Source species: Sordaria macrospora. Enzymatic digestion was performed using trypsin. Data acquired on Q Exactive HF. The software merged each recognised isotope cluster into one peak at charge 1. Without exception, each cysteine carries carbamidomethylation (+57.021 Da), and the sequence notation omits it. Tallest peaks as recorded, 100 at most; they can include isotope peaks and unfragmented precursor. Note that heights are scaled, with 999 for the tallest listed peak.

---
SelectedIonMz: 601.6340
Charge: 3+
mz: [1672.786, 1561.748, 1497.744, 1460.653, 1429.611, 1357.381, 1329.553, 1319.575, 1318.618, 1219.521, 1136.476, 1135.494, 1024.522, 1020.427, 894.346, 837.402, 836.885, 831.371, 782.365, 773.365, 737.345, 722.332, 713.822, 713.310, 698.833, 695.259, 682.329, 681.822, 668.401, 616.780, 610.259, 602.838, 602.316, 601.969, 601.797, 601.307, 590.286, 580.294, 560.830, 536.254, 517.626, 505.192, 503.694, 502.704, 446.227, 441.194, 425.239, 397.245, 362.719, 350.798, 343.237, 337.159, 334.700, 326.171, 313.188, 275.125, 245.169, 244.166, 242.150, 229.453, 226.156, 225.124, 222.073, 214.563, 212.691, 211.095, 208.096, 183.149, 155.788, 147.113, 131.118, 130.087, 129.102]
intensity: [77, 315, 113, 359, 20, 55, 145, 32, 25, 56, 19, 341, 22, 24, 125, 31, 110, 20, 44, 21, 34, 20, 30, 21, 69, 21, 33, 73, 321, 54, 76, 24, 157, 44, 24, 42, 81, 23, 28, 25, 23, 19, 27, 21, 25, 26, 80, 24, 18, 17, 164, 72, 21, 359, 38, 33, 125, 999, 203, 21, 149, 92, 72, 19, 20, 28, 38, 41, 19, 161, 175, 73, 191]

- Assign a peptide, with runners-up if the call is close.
  #1 LQAQHHSM[+15.9949]ADPLDVPK, 0.99

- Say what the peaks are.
  y1-H2O 129.102
y1-NH3 130.087
y1 147.113
b2-NH3 225.124
y2-H2O 226.156
b2 242.150
y2 244.166
y2 iso1 245.169
int. HH 275.125
b3 313.188
int. DPL 326.171
y6++ 334.700
int. AQH 337.159
y3 343.237
int. PLDV 425.239
y10-NH3++ 536.254
b11++ 616.780
y6 668.401
y12++ 681.822
y12++ iso1 682.329
b13-NH3++ 722.332
y13-NH3++ 737.345
y15-NH3++ 836.885
b10 1135.494
b13 1460.653
y14-CH4SO 1497.744
y14 1561.748
y15-NH3 1672.786

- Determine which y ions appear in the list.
  y1, y2, y3, y6, y12 and y14.

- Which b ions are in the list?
  b2, b3, b10, b11 and b13.

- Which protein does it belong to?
  Succinate-fumarate transporter (SMACR_08829, A0A8S8ZHU6), residues 143 to 158.

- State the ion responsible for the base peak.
  Ion: y2. m/z: 244.166. Corresponds to the last 2 residues (PK), charge 1+.